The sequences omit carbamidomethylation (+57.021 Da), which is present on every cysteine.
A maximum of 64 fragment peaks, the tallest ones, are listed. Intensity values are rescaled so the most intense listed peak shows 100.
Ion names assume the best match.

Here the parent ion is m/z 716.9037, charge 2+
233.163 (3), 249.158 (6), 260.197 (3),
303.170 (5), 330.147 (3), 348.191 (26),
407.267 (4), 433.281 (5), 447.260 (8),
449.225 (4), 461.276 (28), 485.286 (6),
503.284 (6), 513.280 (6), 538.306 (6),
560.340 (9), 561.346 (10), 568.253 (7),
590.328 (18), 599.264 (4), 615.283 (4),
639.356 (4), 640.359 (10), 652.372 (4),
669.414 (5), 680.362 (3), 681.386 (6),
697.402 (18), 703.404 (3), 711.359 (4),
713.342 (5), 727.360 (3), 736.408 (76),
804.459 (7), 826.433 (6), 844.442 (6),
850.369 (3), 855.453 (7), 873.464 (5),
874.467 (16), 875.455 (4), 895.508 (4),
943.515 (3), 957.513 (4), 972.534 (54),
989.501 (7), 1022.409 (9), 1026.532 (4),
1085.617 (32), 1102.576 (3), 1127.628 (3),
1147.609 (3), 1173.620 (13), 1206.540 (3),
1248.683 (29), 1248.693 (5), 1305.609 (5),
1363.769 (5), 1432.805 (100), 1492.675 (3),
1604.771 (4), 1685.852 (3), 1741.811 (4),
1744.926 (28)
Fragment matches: y2 +IK 260.197, y3 +F 407.267, y4 +M 538.306, y5 +T 639.356, y6 +P 736.408, y7 +H 873.464, y8 +V 972.534, y9 +I 1085.617, y10 +Y 1248.683, y11++ +L 681.386, b3 +ALY 348.191, b4 +I 461.276, b5 +V 560.340, b6 +H 697.402, b8 +PT 895.508, b9 +M 1026.532, b10 +F 1173.620, y7-H2O 855.453, a4 433.281, precursor 1432.805, internal PTM 330.147, internal YIVH 513.280
What it could be:
#1 ALYIVHPTMFIK (0.99)
Mods: none | Calculated mass: 1431.7948 Da | Error: -1.4 ppm | Share of listed intensity explained: 63% | Bond coverage: 10 of 11 | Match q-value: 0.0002 | Source protein: Rho GTPase-activating protein 1 (ARHGAP1, Q07960) | Taxon: Homo sapiens | Order not fixed by the main ion series: I11-K12

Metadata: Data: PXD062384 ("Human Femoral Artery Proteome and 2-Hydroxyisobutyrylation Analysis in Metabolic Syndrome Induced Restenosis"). The sample derives from Homo sapiens. Proteolysis was carried out with trypsin. Acquired on timsTOF Pro. Peaks come from MaxQuant's processed lists, in which most multiply charged fragments are given as 1+.